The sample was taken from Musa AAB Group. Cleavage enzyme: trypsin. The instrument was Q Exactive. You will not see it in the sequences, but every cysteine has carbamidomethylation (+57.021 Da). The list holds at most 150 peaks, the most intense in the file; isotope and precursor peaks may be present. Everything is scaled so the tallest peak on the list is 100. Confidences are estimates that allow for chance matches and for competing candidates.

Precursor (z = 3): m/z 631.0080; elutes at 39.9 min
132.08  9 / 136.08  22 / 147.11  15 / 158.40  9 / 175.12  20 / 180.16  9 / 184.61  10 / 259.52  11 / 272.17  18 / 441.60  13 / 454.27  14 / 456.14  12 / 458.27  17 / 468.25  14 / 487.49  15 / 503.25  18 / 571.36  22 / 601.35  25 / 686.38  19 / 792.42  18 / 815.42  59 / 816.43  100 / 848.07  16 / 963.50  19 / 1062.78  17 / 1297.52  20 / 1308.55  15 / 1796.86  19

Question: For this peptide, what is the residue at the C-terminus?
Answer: The residue is arginine (R).

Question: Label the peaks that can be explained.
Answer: 175.12 -> y1 +R; 272.17 -> y2 +P; 458.27 -> y4 +SV; 571.36 -> y5 +L; 686.38 -> y6 +D; 815.42 -> y7 +E; 454.27 -> b4; 601.35 -> b5 +F; 816.43 -> b7 +SQ; 963.50 -> b8 +F

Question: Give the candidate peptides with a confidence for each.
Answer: RSPLFSQFIEDLSVPR (confidence 0.99)

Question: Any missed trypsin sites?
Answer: 1: after R1.